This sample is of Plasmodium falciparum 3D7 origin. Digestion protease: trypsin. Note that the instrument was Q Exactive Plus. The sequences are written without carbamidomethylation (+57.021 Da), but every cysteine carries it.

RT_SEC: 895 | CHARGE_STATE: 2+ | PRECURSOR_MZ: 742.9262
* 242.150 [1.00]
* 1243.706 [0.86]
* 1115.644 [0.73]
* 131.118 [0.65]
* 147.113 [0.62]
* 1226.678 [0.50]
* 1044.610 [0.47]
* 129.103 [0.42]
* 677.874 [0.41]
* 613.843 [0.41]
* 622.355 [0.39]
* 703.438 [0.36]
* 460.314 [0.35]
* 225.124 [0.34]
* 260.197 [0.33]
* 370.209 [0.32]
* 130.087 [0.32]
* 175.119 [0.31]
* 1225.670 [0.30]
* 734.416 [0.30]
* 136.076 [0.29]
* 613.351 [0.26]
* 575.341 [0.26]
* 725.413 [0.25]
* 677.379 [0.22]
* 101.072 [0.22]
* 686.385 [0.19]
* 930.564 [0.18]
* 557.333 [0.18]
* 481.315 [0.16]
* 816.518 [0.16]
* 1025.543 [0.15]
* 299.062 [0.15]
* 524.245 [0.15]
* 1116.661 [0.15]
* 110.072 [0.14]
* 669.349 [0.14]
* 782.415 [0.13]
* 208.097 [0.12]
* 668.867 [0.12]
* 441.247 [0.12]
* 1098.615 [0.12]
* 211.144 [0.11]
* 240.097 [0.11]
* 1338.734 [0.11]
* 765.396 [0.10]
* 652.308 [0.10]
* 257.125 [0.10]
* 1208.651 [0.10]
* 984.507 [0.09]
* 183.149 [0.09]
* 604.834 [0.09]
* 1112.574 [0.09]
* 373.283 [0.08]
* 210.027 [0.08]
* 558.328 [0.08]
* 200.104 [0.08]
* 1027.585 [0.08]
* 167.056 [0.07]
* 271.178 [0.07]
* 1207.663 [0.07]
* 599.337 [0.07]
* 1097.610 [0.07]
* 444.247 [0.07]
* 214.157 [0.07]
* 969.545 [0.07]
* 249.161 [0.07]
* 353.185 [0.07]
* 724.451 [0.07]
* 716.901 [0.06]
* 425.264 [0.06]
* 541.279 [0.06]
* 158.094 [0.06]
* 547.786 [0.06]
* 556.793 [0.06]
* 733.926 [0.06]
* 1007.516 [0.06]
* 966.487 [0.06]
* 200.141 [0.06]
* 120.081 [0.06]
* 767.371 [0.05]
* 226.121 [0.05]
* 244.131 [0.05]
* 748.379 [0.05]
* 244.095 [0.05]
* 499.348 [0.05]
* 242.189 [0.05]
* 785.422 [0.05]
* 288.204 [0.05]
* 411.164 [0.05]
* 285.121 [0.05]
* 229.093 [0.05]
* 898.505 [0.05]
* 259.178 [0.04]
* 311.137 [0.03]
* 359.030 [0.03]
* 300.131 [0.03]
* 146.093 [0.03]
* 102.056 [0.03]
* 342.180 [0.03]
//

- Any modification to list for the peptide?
  No.

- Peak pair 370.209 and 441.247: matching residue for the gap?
  The gap comes to 71.038. The residue that fits is alanine (A), residue mass 71.037.

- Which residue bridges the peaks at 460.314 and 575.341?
  The spacing of 115.027 matches aspartate (D), whose residue mass is 115.027.

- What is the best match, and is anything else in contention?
  LQQANNIKDSLIK (0.99)

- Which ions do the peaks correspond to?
  242.15 (b2) | 1243.71 (y11) | 1115.64 (y10) | 147.11 (y1) | 1226.68 (y11-NH3) | 1044.61 (y9) | 129.10 (y1-H2O) | 677.87 (y12-NH3++) | 613.84 (y11-NH3++) | 622.36 (y11++) | 703.44 (y6) | 460.31 (y4) | 225.12 (b2-NH3) | 260.20 (y2) | 370.21 (b3) | 130.09 (y1-NH3) | 734.42 (precursor-NH3++) | 613.35 (y11-H2O++) | 575.34 (y5) | 677.38 (y12-H2O++) | 101.07 (imm. Q) | 686.39 (y12++) | 930.56 (y8) | 557.33 (y5-H2O) | 816.52 (y7) | 1025.54 (b9) | 782.42 (b7) | 441.25 (b4) | 1098.62 (y10-NH3) | 1338.73 (b12) | 765.40 (b7-NH3) | 652.31 (b6-NH3) | 257.13 (int(QQ)) | 1112.57 (b10) | 373.28 (y3) | 558.33 (y10++) | 200.10 (int(QA)) | 1027.59 (y9-NH3) | 444.25 (int(IKDS)) | 214.16 (a2) | 353.19 (b3-NH3) | 547.79 (b10-H2O++) | 556.79 (b10++) | 733.93 (precursor-H2O++) | 244.13 (int(KD)) | 242.19 (y2-H2O) | 229.09 (int(NN)) | 300.13 (int(ANN)) | 342.18 (int(NNI))

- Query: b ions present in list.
  b2, b3, b4, b7, b9, b10 and b12.

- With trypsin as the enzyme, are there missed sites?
  Yes, 1: after K8.

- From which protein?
  Uncharacterized protein (PF3D7_0927100, Q8I2N8), residues 154 to 166.